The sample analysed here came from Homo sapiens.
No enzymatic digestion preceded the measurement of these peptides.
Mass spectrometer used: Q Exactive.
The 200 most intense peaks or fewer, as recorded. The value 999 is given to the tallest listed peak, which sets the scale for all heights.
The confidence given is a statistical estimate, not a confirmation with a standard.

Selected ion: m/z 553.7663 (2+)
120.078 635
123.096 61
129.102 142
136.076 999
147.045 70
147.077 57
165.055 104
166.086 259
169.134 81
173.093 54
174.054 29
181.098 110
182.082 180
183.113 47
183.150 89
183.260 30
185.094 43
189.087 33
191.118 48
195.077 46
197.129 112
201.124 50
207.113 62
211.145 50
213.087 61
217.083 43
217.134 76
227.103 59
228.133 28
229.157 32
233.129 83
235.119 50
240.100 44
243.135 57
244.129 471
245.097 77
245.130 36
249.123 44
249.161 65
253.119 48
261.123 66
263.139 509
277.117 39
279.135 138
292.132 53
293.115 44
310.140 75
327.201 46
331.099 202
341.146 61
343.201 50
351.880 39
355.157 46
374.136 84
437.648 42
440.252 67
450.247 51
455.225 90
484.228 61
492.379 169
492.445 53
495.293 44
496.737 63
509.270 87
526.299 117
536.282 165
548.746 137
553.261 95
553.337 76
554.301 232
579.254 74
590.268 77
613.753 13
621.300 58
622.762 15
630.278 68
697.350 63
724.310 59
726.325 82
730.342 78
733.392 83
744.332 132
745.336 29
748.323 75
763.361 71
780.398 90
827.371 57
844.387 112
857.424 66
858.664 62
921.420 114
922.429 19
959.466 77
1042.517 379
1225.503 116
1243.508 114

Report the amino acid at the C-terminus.
Phenylalanine, symbol F.

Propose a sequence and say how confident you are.
M(+15.99)PELKDNPF
Confidence: very high
Other possibilities: none in contention

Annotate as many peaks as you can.
y1: 166.086
y2: 263.139
y6: 733.392
y8: 959.466
b2: 245.097
b3: 374.136
b6: 730.342
b7: 844.387
y2-18: 245.130
b2-64: 181.098
b3-64: 310.140
b7-17: 827.371
int KDNP: 455.225
int PELKDN: 697.350
imm F: 120.078